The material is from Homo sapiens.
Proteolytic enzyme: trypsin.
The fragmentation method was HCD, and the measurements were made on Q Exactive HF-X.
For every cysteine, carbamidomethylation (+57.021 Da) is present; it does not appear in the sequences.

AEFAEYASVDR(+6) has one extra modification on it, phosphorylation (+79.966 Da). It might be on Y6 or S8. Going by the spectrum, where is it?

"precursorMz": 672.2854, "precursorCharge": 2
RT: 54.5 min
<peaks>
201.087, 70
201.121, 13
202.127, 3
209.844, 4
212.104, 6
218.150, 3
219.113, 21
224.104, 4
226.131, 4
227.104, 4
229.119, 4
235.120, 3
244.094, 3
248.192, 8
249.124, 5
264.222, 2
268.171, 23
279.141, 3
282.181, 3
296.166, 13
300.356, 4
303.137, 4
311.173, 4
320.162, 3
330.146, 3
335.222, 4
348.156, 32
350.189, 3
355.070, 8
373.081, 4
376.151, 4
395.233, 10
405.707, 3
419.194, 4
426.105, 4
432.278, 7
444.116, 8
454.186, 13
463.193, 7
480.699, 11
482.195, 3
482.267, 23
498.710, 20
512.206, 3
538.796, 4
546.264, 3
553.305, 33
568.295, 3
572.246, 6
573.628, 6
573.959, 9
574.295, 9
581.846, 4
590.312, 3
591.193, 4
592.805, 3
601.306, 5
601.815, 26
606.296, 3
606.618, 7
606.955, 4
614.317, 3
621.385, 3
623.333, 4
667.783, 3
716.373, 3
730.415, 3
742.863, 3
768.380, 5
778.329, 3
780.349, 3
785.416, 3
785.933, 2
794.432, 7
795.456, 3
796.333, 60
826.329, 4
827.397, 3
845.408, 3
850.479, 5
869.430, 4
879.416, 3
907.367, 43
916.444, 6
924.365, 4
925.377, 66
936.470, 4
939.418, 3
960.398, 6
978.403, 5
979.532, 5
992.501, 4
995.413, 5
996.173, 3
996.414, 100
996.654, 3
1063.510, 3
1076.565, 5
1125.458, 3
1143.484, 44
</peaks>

Modified at Y6: AEFAEY(ph)ASVDR(+6). What is seen for y4 at 482.267 and y5 at 553.305 fits Y6 and does not fit S8.

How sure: very high
Annotated peaks: 296.166 (y2), 395.233 (y3), 482.267 (y4), 553.305 (y5), 796.333 (y6), 925.377 (y7), 463.193 (y7^2), 996.414 (y8), 498.710 (y8^2), 1143.484 (y9), 572.246 (y9^2), 201.087 (b2), 348.156 (b3), 419.194 (b4), 279.141 (y2-NH3), 778.329 (y6-H2O), 907.367 (y7-H2O), 454.186 (y7-H2O^2), 978.403 (y8-H2O), 330.146 (b3-H2O), 320.162 (a3), 219.113 (FA internal), 355.070 (EY(ph)-H2O internal), 373.081 (EY(ph) internal), 426.105 (AEY(ph)-H2O internal), 444.116 (AEY(ph) internal)